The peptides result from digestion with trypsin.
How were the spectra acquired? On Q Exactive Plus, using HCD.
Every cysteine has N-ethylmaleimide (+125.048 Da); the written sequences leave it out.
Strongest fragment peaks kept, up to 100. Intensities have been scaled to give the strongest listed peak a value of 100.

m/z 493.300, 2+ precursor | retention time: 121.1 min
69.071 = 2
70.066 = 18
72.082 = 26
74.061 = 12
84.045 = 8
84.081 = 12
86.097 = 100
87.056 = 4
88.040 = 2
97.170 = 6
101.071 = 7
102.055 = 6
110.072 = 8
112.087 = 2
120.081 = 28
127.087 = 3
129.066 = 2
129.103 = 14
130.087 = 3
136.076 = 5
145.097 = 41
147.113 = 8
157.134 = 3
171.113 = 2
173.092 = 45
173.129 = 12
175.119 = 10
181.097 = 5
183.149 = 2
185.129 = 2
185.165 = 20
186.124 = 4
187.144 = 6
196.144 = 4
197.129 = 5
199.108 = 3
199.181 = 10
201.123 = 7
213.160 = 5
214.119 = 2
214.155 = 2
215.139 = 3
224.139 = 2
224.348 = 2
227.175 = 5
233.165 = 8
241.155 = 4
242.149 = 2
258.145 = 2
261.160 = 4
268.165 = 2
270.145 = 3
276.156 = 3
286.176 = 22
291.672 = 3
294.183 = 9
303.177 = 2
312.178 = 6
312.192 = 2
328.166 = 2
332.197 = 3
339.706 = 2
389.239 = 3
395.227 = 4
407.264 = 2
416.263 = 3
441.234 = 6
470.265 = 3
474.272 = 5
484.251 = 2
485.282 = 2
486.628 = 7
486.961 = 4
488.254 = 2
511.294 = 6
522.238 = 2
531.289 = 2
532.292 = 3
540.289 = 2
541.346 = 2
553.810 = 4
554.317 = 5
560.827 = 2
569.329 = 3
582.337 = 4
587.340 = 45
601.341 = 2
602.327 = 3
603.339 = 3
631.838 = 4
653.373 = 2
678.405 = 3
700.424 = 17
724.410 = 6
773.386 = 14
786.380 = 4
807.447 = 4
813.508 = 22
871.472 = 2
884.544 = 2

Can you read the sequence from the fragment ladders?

In neutral form, the 2+ precursor at m/z 493.300 has a mass of 984.585 Da.

Take water plus a proton (19.018) as the start and read the y series from the C-terminus:
y1 147.113: +128.095 = K
y2 276.156: +129.043 = E
y3 389.239: +113.083 = L/I
y5 587.340: +198.101 = a gap that fits P + T (order open)
y6 700.424: +113.084 = L/I
y7 813.508: +113.084 = L/I
y8 884.544: +71.036 = A
Last y ion to MH+: 101.05 = T

b series | from N-terminus | start H+ (1.007):
b2 173.092: +172.085 = a gap that fits A + T (order open)
b3 286.176: +113.084 = L/I

These singly charged ions give only part of the sequence: TALL<198.101>LEK. I and L are not distinguished.

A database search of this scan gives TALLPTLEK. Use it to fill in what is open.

198.101: PT, 198.100 by calculation
The whole peptide comes to 984.586 Da, against 984.585 measured.

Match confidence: high, 99%
Peak identities:
70.07	imm(P)
74.06	a1
84.05	imm(E-H2O)
84.08	imm(K-NH3)
86.10	imm(L/I)
102.06	imm(E)
129.10	y1-H2O
130.09	y1-NH3
145.10	a2
147.11	y1
157.13	int AL-CO
171.11	int PT-CO
173.09	b2
181.10	int PT-H2O
185.13	int AL
187.14	int TL-CO
197.13	int TL-H2O
199.11	int PT
199.18	int LL-CO
215.14	int TL
227.18	int LL
258.15	y2-H2O
268.17	b3-H2O
276.16	y2
286.18	b3
294.18	int LPT-H2O
312.19	int LPT
389.24	y3
441.23	int PTLE
569.33	y5-H2O
587.34	y5
700.42	y6
813.51	y7
884.54	y8